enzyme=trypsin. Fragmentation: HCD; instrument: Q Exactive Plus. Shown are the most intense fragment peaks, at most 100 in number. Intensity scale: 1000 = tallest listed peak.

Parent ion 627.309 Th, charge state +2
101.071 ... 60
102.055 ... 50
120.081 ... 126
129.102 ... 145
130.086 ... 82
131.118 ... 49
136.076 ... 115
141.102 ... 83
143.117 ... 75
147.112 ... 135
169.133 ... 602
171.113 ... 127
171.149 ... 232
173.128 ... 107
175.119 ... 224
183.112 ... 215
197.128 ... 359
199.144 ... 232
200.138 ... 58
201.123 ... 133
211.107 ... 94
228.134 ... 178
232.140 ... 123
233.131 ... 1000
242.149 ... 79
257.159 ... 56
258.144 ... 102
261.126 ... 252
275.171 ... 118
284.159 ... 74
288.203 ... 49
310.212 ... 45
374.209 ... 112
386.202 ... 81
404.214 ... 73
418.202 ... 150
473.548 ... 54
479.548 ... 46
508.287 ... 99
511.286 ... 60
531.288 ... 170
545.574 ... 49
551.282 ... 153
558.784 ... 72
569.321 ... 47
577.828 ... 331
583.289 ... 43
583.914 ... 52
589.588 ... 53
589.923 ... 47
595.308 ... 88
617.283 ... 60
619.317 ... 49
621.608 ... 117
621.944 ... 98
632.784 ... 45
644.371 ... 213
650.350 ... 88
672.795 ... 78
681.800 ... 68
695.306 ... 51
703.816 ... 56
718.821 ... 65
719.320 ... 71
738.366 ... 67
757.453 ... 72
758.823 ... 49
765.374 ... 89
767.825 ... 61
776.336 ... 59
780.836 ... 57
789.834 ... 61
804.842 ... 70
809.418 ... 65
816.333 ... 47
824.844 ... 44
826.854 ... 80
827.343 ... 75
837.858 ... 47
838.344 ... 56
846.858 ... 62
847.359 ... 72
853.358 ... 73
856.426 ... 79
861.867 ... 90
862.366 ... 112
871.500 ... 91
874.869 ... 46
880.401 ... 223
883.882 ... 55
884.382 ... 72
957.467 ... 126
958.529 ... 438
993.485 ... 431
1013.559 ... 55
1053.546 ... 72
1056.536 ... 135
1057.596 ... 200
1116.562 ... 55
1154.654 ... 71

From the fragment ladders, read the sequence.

In neutral form, the 2+ precursor at m/z 627.309 has a mass of 1252.603 Da.

Starting from water plus a proton (19.018), the y series reads from the C-terminus:
y1 147.112: +128.094 = K
y2 275.171: +128.059 = Q
y3 404.214: +129.043 = E
y4 551.282: +147.068 = F
y5 650.350: +99.068 = V
y6 765.374: +115.024 = D
y7 880.401: +115.027 = D
y8 993.485: +113.084 = L/I
From the last y ion up to MH+: 260.13 = a gap that could be L/I + M(+15.99), or P + Y

With a proton (1.007) as the starting point, the b ladder from the N-terminus reads:
b2 261.126: +260.119 = a gap that could be L/I + M(+15.99), or P + Y
b3 374.209: +113.083 = L/I

What the steps support is <gap 260.119>LDDVFEQK; they leave the rest open. L is written for L/I.

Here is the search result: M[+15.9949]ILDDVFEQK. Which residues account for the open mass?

260.119: M[+15.9949]I, 260.119 by calculation
Its calculated mass is 1252.601 Da, and the precursor gives 1252.603.

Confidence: very high
Identified fragments: y1 (147.11) | y2 (275.17) | y3 (404.21) | y4 (551.28) | y5 (650.35) | y6 (765.37) | y7 (880.40) | y8 (993.49) | b2 (261.13) | b3 (374.21) | y1-H2O (129.10) | y1-NH3 (130.09) | y2-H2O (257.16) | y2-NH3 (258.14) | y3-H2O (386.20) | b2-CH4SO (197.13) | b3-CH4SO (310.21) | a2 (233.13) | precursor-CH4SO++ (595.31) | imm Q (101.07) | imm E (102.06) | imm F (120.08)